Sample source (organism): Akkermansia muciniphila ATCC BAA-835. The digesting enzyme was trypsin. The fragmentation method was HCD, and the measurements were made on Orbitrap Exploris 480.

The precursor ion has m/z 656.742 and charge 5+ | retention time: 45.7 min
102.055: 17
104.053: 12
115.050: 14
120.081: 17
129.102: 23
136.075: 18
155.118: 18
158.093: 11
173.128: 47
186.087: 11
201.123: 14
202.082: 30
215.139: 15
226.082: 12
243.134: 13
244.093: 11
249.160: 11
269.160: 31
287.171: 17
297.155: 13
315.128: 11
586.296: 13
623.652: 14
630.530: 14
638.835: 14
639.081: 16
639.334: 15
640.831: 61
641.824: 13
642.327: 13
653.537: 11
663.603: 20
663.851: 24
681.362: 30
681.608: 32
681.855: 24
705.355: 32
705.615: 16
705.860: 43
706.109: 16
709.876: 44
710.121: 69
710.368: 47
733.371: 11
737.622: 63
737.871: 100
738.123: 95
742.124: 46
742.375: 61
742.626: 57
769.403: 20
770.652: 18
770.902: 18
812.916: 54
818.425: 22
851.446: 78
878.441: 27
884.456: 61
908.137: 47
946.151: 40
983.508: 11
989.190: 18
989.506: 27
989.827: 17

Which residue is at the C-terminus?
Arginine, i.e. R.

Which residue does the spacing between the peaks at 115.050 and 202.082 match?
The separation is 87.032, consistent with serine (S) at residue mass 87.032.

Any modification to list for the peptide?
Nope.

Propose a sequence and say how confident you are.
GGSLENAVVIRGEELMSKEPMRFINEFAR
Certainty: 99%

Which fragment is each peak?
102.06 imm E | 104.05 imm M | 115.05 b2 | 120.08 imm F | 158.09 y1-NH3 | 202.08 b3 | 297.16 b4-H2O | 315.13 int ENA | 623.65 y15 3+ | 640.83 y10 2+ | 705.36 y11 2+ | 705.86 y11 2+ 13C | 769.40 y12 2+ | 812.92 y13 2+ | 818.43 y20 3+ | 851.45 y21 3+ | 878.44 y14 2+ | 884.46 y22 3+ | 908.14 y23 3+ | 946.15 y24 3+ | 989.19 y25 3+

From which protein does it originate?
Multifunctional fusion protein (lpxC, B2UNL5), residues 208 to 236.

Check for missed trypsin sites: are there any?
3, after R11, K18 and R22.